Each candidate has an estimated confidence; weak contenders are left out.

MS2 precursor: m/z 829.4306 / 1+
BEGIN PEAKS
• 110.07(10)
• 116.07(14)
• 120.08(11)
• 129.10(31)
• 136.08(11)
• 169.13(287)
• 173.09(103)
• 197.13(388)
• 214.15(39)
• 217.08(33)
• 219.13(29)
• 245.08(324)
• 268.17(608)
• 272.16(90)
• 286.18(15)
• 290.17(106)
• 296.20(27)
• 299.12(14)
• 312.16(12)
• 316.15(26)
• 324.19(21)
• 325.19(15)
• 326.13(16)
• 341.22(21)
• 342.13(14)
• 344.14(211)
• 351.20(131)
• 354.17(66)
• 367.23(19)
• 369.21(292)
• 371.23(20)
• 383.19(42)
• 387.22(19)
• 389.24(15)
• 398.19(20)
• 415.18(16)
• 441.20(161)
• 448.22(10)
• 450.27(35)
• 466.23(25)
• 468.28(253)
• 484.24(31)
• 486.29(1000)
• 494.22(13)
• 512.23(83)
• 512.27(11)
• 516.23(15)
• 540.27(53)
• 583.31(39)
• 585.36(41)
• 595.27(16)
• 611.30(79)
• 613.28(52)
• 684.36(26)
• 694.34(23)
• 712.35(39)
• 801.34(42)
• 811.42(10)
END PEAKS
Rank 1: DEVPVATV [high]
Intensity explained: 83%
Source protein: Immediate early response gene 5 protein (IER5, Q5VY09)
Species: Homo sapiens
Measured neutral mass: 828.423 Da
Order not shown by the fragments: D1-E2
Interpreted peaks: 486.29 y5, 268.17 int(PVA), 197.13 int(VP), 245.08 b2, 369.21 int(PVAT), 169.13 int(VP-CO), 468.28 y5-H2O, 344.14 b3, 441.20 b4, 290.17 y3, 173.09 int(AT), 272.16 y3-H2O, 611.30 b6, 540.27 b5, 585.36 y6, 583.31 a6, 712.35 b7, 217.08 a2, 219.13 y2, 296.20 int(VPV), 316.15 a3, 684.36 a7, 694.34 b7-H2O, 371.23 y4-H2O, 367.23 int(VPVA), 389.24 y4, 512.27 a5, 811.42 prec-H2O

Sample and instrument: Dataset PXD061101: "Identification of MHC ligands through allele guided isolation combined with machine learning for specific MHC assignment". Sample from Homo sapiens. W6/32 immunoprecipitation of MHC class I from CHAPS lysates, TFA elution, split onto C18 Sep-Pak with 5/20/35/50% ACN or sequential elution, C18 desalting; nanoLC (EASY-nLC 1200, C18-AQ, 44 min) on Orbitrap Exploris 480 / Q Exactive, DDA. Sample conditions: strain: LP-1; material: cell line MHC class I immunopeptides; extract: 50% acetonitrile C18 elution. The experiment did not involve protease digestion of the sample. Tandem mass spectra were obtained by HCD.